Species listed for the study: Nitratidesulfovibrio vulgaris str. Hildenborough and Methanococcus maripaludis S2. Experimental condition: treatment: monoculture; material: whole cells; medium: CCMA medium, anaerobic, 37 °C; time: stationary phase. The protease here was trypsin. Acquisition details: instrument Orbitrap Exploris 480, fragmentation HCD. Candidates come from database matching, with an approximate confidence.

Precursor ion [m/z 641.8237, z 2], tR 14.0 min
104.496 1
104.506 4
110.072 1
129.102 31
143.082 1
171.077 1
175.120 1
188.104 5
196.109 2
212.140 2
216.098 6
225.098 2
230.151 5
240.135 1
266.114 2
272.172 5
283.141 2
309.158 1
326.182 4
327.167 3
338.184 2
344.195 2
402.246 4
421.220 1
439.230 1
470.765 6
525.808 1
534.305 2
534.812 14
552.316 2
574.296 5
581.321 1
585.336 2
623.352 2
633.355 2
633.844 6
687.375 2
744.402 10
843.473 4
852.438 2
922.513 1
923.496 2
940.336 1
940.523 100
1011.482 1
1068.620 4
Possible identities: {"ETSISAAVHDPR": "90%"}
Chemical formula: C53H87N17O20
From protein: Protein MMP0546 (MMP0546, Q6LZS7)
Residues: 74-85
Protein's organism: Methanococcus maripaludis
Order taken from the database: E1-I4, S5-D10
Marked peaks: 175.120 (y1 +R), 272.172 (y2 +P), 852.438 (y8), 1011.482 (b10), 110.072 (imm H)
Probably mixed in: NTKPVGIGDNLR (2+), giving 216.098 (b2), 344.195 (b3), 402.246 (y3), 574.296 (y5), 687.375 (y6), 744.402 (y7), 843.473 (y8), 940.523 (y9), 1068.620 (y10)